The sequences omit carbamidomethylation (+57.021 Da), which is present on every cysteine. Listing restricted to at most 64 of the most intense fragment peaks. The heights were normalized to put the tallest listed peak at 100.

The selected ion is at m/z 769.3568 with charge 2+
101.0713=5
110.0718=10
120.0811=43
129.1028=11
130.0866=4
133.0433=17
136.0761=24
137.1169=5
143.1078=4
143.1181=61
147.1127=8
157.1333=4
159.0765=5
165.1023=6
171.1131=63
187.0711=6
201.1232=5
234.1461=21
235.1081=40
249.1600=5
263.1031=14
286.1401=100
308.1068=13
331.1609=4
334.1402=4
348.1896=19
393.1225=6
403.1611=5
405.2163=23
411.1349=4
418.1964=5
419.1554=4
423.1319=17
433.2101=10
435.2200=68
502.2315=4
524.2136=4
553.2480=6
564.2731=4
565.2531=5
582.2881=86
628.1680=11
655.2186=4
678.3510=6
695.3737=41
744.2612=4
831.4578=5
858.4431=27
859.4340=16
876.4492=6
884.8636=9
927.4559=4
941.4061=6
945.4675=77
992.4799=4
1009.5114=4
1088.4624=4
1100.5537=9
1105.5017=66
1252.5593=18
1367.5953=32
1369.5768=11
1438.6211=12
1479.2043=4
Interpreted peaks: y1+ +K 147.1127, y2+ +S 234.1461, y3+ +N 348.1896, y4+ +S 435.2200, y5+ +F 582.2881, y6+ +I 695.3737, y7+ +Y 858.4431, y8+ +S 945.4675, y9+ +C 1105.5017, y9++ 553.2480, y10+ +F 1252.5593, y11+ +D 1367.5953, y12+ +A 1438.6211, b2+ +VA 171.1131, b3+ +D 286.1401, b4+ +F 433.2101, y1-H2O+ 129.1028, y1-NH3+ 130.0866, y3-NH3+ 331.1609, y4-NH3+ 418.1964, y5-H2O+ 564.2731, y6-NH3+ 678.3510, y8-H2O+ 927.4559, y9-NH3+ 1088.4624, a2+ 143.1181, a4+ 405.2163, internal AD-CO 159.0765, internal AD 187.0711, internal FS 235.1081, internal DF 263.1031, internal FC 308.1068, internal ADF 334.1402, internal CSY-H2O 393.1225, internal CSY 411.1349, internal DFC 423.1319, F immonium 120.0811, C(cam) immonium 133.0433, Y immonium 136.0761
Assignment: VADFCSYIFSNSK
How sure: 0.99
Also possible: none
PTMs: only the fixed ones | Chemical formula: C69H100N16O22S | Calculated mass: 1536.6919 Da | Error: +4.7 ppm | Share of listed intensity explained: 86% | Precursor neutral mass: 1536.699 Da

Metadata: This sample is of Homo sapiens origin. Method used for fragmentation: HCD.